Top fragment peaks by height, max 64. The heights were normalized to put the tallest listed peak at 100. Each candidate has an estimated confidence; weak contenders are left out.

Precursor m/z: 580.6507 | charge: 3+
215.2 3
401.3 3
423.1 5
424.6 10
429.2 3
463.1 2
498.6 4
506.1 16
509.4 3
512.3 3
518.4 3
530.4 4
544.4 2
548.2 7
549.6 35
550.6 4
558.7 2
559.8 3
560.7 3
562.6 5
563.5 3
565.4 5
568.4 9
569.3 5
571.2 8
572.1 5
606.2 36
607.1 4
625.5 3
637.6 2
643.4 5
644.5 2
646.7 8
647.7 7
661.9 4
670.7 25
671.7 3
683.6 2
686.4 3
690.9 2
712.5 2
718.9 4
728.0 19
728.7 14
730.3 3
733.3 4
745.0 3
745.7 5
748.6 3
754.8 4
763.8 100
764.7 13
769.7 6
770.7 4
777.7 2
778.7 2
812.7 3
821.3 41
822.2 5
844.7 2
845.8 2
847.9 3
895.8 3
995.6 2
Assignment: VDADELSYPLHVLLR, 99%
Molecular formula: C79H126N20O24
Calculated monoisotopic mass: 1738.9254 Da
Bond coverage: 7 of 14
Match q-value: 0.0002
Measured neutral mass: 1738.930 Da
Peak identities: y13++ = 763.8, y14++ = 821.3, y10++ = 606.2, y9++ = 549.6, y11++ or b12++ = 670.7, y12++ = 728.0, y8++ = 506.1, y7++ = 424.6, b6+ = 643.4, b2+ = 215.2, b7+ = 730.3, b6+ isotope = 644.5

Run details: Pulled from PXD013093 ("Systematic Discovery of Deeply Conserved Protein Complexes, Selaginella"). Sample origin: Selaginella moellendorffii. Conditions of this sample: run type: fraction series; material: green tissue; extract: native protein extract, size exclusion chromatography; fraction: SEC fraction 23. The digesting enzyme was trypsin. Note that the instrument was Orbitrap Fusion Lumos. Fragment tolerance: 0.5 m/z.